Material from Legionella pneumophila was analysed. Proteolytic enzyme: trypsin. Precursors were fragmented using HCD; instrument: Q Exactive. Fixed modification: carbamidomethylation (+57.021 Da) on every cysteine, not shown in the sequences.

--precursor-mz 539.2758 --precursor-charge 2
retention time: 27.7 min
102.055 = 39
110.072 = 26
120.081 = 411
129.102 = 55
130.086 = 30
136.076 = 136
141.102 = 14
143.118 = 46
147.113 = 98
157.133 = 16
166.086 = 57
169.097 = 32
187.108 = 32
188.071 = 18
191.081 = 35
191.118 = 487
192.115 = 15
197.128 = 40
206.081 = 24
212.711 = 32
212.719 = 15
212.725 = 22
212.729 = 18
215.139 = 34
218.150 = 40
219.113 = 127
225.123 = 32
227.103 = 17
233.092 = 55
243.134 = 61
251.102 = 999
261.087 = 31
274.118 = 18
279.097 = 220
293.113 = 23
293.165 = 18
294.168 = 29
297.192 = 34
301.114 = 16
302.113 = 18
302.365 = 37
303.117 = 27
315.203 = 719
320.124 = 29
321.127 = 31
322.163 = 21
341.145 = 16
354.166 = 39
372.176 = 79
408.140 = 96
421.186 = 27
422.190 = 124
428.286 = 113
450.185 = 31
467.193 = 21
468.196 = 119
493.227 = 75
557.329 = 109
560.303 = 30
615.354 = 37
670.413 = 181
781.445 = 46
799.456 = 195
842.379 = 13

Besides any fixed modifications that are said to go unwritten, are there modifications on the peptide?
No, nothing to report.

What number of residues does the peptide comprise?
Number of residues: 9.

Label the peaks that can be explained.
[(147.11, "y1 +K"), (218.15, "y2 +A"), (315.20, "y3 +P"), (428.29, "y4 +I"), (557.33, "y5 +E"), (670.41, "y6 +I"), (799.46, "y7 +E"), (279.10, "b2 +DY"), (408.14, "b3 +E"), (129.10, "y1-H2O"), (130.09, "y1-NH3"), (297.19, "y3-H2O"), (781.45, "y7-H2O"), (261.09, "b2-H2O"), (251.10, "a2"), (141.10, "PA-CO internal"), (169.10, "PA internal"), (215.14, "EI-CO internal"), (225.12, "EI-H2O internal"), (243.13, "EI internal"), (293.11, "YE internal"), (354.17, "EIE-H2O internal"), (372.18, "EIE internal"), (102.06, "immonium E"), (136.08, "immonium Y")]

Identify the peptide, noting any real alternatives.
DYEIEIPAK (99%)

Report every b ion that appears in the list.
b2 and b3.

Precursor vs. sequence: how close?
m/z (calc) = 539.2768; error = -1.8 ppm.